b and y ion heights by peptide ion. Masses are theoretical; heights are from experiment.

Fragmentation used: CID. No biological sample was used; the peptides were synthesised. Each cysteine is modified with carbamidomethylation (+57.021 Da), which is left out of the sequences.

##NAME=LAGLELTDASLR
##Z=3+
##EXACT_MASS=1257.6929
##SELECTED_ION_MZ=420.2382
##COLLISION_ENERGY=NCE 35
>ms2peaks
{175.119, 17} y1
{185.128, 49} b2
{188.121, 4} y3^2
{242.150, 7} b3
{281.153, 21} y5^2
{288.203, 7} y2
{331.677, 72} y6^2
{355.234, 40} b4
{375.235, 39} y3
{388.219, 24} y7^2
{446.272, 38} y4
{452.740, 24} y8^2
{484.277, 36} b5
{509.282, 45} y9^2
{537.793, 30} y10^2
{561.299, 100} y5
{573.312, 20} y11^2
{597.361, 90} b6
{662.347, 31} y6
{698.408, 20} b7
{775.431, 1} y7
{813.435, 5} b8
{904.473, 2} y8
$$$$

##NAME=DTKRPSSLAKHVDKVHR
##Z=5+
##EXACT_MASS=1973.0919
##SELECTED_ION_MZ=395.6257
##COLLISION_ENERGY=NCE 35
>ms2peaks
{137.754, 1} y3^3
{156.593, 7} y2^2
{173.092, 1} b3^2
{175.119, 20} y1
{180.452, 1} y4^3
{200.115, 4} b5^3
{206.127, 11} y3^2
{217.082, 4} b2
{218.794, 1} y5^3
{229.126, 1} b6^3
{251.143, 4} b4^2
{258.136, 1} b7^3
{270.174, 15} y4^2
{299.669, 1} b5^2
{312.178, 21} y2
{319.510, 3} b9^3
{327.688, 8} y5^2
{340.202, 4} y8^3
{343.185, 3} b6^2
{345.177, 3} b3
{363.881, 34} y9^3
{377.222, 55} y6^2
{386.701, 24} b7^2
{411.246, 13} y3
{430.586, 9} y11^3
{440.918, 100} b12^3
{443.243, 9} b8^2
{478.762, 34} b9^2
{479.260, 34} b13^3
{491.948, 12} y13^3
{501.278, 5} b4
{509.799, 3} y8^2
{521.958, 12} b14^3
{539.341, 6} y4
{542.809, 26} b10^2
{545.317, 5} y9^2
{586.680, 1} y15^3
{598.331, 1} b5
{601.859, 2} y10^2
{611.339, 1} b11^2
{620.362, 1} y16^3
{645.375, 1} y11^2
{654.368, 7} y5
{660.873, 3} b12^2
{685.363, 1} b6
{688.891, 1} y12^2
{718.386, 2} b13^2
{737.418, 1} y13^2
{753.437, 2} y6
{772.395, 1} b7
{782.434, 1} b14^2
{815.468, 1} y14^2
{879.516, 1} y15^2
{885.479, 2} b8
{890.495, 1} y7
{956.516, 5} b9
$$$$

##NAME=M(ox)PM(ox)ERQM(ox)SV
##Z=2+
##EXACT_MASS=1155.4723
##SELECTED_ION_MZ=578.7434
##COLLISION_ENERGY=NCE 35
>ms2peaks
{205.118, 3} y2
{245.095, 4} b2
{352.154, 12} y3
{392.131, 9} b3
{403.170, 5} b6^2
{456.699, 32} y7^2
{476.688, 91} b7^2
{505.226, 27} y8^2
{520.204, 100} b8^2
{521.173, 47} b4
{636.313, 27} y5
{677.275, 6} b5
{765.356, 33} y6
{805.333, 22} b6
{912.391, 48} y7
{952.369, 19} b7
{1009.444, 6} y8
$$$$

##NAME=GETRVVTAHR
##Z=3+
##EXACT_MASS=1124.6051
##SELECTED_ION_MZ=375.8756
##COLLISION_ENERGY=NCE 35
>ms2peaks
{156.593, 5} y2^2
{175.119, 8} y1
{187.071, 10} b2
{192.111, 4} y3^2
{222.614, 3} b4^2
{242.635, 19} y4^2
{272.148, 2} b5^2
{288.119, 7} b3
{292.169, 5} y5^2
{312.178, 27} y2
{321.682, 17} b6^2
{341.703, 100} y6^2
{383.215, 14} y3
{407.725, 2} b8^2
{419.754, 7} y7^2
{444.220, 8} b4
{470.278, 75} y8^2
{476.254, 3} b9^2
{484.263, 50} y4
{534.799, 2} y9^2
{543.289, 11} b5
{583.331, 2} y5
{642.357, 10} b6
{682.399, 1} y6
{743.405, 3} b7
{814.442, 1} b8
$$$$

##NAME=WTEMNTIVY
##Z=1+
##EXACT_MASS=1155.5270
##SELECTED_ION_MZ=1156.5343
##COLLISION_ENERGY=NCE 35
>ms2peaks
{394.234, 1} y3
{417.177, 3} b3
{495.281, 1} y4
{548.217, 8} b4
{609.324, 4} y5
{662.260, 16} b5
{740.365, 4} y6
{763.308, 15} b6
{869.407, 3} y7
{876.392, 96} b7
{970.455, 1} y8
{975.460, 100} b8
$$$$

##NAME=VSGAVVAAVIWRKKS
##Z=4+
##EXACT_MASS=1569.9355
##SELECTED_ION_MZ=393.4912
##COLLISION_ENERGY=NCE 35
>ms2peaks
{187.108, 9} b2
{234.145, 2} y2
{235.478, 2} y5^3
{244.129, 2} b3
{273.173, 1} y6^3
{306.196, 5} y7^3
{315.166, 21} b4
{329.875, 18} y8^3
{352.714, 6} y5^2
{353.554, 95} y9^3
{362.240, 3} y3
{386.577, 26} y10^3
{409.256, 15} y6^2
{414.235, 68} b5
{419.599, 4} y11^3
{458.790, 35} y7^2
{462.286, 30} y13^3
{489.305, 16} b14^3
{494.309, 100} y8^2
{513.303, 30} b6
{518.341, 2} y4
{529.827, 7} y9^2
{579.361, 54} y10^2
{584.340, 10} b7
{605.359, 1} b12^2
{628.896, 9} y11^2
{655.377, 3} b8
{664.414, 6} y12^2
{669.406, 1} b13^2
{692.925, 1} y13^2
{704.420, 1} y5
{754.446, 1} b9
$$$$

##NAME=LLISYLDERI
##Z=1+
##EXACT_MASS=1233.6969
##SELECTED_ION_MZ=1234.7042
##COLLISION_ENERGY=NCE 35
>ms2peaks
{417.246, 20} y3
{427.292, 1} b4
{532.273, 2} y4
{590.355, 3} b5
{645.357, 2} y5
{703.439, 3} b6
{808.420, 1} y6
{818.466, 2} b7
{895.452, 3} y7
{947.508, 2} b8
{1008.536, 3} y8
{1103.609, 19} b9
{1121.620, 100} y9
$$$$